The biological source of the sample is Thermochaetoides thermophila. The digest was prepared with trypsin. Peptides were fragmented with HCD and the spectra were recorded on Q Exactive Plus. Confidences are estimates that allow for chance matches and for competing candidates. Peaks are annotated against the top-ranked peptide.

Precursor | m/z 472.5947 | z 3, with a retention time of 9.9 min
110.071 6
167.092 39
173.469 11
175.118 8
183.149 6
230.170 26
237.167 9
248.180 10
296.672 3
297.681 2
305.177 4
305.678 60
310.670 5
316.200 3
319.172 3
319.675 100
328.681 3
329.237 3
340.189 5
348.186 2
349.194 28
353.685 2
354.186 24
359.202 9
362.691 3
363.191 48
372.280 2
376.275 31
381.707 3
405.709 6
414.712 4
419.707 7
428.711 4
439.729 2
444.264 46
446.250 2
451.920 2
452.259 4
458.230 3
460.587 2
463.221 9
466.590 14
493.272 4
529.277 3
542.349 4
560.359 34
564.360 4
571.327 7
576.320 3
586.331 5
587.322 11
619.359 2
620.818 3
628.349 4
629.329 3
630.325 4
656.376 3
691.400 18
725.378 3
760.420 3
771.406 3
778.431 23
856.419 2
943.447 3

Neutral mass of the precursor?
First m/z − 1.00728, then × 3: 1414.762 Da.

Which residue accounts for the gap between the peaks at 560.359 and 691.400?
The distance between the peaks is 131.041, which fits the residue mass of methionine (M), 131.040.

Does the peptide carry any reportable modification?
Yes, the peptide is modified: a TMT 6/10/11-plex tag on the N-terminus, carbamidomethylation on H3 and a TMT 6/10/11-plex tag on K8.

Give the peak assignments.
376.275 y1 +K(tmt), 237.167 y2++ +P, 560.359 y3 +S, 691.400 y4 +M, 778.431 y5 +S, 329.237 b1 +(tmt)-V, 444.264 b2 +D, 319.675 b3++ +H(cam), 725.378 b4 +S, 363.191 b4++, 856.419 b5 +M, 428.711 b5++, 943.447 b6 +S, 542.349 y3-H2O, 760.420 y5-H2O, 310.670 b3-H2O++, 354.186 b4-H2O++, 419.707 b5-H2O++, 463.221 b6-H2O++, 466.590 precursor-H2O+++, 110.071 imm H, 230.170 whole tag

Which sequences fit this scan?
(tmt)-VDH(cam)SMSPK(tmt) [probable, 90%]

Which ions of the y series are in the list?
y1, y2, y3, y4 and y5.